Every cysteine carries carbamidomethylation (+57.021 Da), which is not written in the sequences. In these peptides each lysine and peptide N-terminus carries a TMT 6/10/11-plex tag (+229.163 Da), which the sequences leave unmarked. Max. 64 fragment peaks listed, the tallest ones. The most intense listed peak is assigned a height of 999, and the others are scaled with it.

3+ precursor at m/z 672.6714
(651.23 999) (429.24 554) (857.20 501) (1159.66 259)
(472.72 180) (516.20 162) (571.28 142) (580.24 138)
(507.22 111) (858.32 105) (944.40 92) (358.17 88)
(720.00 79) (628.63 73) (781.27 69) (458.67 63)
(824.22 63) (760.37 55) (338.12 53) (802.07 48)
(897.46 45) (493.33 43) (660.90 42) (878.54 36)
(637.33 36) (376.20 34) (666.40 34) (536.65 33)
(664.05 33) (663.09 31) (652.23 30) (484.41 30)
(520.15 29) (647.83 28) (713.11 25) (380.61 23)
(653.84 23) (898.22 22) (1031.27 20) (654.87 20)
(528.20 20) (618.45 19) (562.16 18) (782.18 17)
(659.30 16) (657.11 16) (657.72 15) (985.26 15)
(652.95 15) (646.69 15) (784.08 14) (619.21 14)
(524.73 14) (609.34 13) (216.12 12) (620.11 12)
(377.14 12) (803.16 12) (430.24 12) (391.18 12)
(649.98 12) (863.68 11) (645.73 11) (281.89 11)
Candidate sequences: {"QPPGGDYSQPPPLDYR": "99%"}
Modified residues: only the fixed ones
Molecular formula: C88[13C]4H135N22[15N]O28
Precursor mass error: -1.4 ppm
Bond coverage: 7 of 15
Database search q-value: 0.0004
Order taken from the database: P2-G5, D6-Y7, P11-D14, Y15-R16
Peak identities: 338.12 [y2], 358.17 [b1], 380.61 [y6++], 429.24 [y7++], 472.72 [b7++], 493.33 [y8++], 507.22 [b8-H2O++], 516.20 [b8++], 536.65 [y9++], 571.28 [b9-H2O++], 580.24 [b9++], 666.40 [b5], 760.37 [y6], 857.20 [y7], 858.32 [y7 13C], 944.40 [b7], 1159.66 [b9]

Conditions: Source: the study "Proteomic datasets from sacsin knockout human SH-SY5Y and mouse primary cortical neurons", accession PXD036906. This one is from Mus musculus. Peptides were produced with trypsin as the protease. Ions fragmented via CID. Expect fragment mass errors of up to 0.5 m/z.